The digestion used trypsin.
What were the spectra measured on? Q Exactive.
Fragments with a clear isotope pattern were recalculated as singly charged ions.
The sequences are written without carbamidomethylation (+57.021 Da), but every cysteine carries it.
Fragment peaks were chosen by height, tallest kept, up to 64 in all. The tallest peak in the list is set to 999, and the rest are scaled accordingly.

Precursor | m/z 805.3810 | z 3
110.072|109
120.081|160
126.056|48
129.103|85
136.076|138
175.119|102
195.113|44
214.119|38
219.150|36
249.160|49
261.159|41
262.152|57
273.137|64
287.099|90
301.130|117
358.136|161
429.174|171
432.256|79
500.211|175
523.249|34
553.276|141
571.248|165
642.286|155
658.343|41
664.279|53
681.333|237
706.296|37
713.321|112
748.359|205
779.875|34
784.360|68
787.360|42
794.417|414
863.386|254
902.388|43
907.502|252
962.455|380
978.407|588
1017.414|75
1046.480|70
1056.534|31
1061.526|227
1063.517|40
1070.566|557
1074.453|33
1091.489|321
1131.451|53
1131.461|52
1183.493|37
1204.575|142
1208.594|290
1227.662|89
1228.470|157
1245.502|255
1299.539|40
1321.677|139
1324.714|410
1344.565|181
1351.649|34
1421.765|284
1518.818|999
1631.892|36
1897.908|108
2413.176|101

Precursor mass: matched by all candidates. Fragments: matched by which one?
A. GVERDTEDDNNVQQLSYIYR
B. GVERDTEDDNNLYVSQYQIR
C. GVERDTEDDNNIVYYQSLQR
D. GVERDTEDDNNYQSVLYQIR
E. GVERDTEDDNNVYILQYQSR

Choice E, GVERDTEDDNNVYILQYQSR. Matched b and y ions stand at 8 for A, 8 for B, 8 for C, 6 for D and 13 for E.

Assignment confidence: confident, 99%
Fragment matches: {"129.103": "a2+", "136.076": "immonium Y", "175.119": "y1+", "262.152": "y2+", "500.211": "b9-H2O++", "553.276": "y4+", "664.279": "b12-NH3++", "681.333": "y5+", "748.359": "y12-NH3++", "787.360": "b7+", "794.417": "y6+", "902.388": "b8+", "907.502": "y7+", "1017.414": "b9+", "1070.566": "y8+", "1131.451": "b10+", "1228.470": "b11-NH3+", "1245.502": "b11+", "1344.565": "b12+"}